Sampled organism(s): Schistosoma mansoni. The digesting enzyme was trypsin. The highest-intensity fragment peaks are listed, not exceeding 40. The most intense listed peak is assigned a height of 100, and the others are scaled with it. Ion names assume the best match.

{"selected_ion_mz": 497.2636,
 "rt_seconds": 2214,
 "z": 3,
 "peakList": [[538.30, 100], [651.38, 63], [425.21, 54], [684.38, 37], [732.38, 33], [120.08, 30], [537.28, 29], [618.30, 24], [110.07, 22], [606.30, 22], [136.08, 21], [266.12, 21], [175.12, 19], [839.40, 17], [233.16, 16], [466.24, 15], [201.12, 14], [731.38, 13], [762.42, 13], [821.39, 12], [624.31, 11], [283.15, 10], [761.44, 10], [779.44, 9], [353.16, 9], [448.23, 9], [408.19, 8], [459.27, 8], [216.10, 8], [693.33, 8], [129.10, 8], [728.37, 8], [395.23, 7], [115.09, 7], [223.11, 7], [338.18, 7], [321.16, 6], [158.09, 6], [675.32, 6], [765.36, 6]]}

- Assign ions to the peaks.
  y1+ +R 175.12
y2+ +Y 338.18
y3+ +S 425.21
y4+ +I 538.30
y5+ +I 651.38
y6+ +Q 779.44
b2+ +HQ 266.12
b3+ +S 353.16
b4+ +L 466.24
b5+ +A 537.28
b6+ +S 624.31
b8+ +SQ 839.40
y1-NH3+ 158.09
y2-NH3+ 321.16
y3-NH3+ 408.19
y6-NH3+ 762.42
b4-H2O+ 448.23
b6-H2O+ 606.30
b7-H2O+ 693.33
b8-H2O+ 821.39
int SL 201.12
int QS 216.10
imm(H) 110.07
imm(Y) 136.08

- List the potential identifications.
  HQSLASSQIISYR
Probability correct: 99%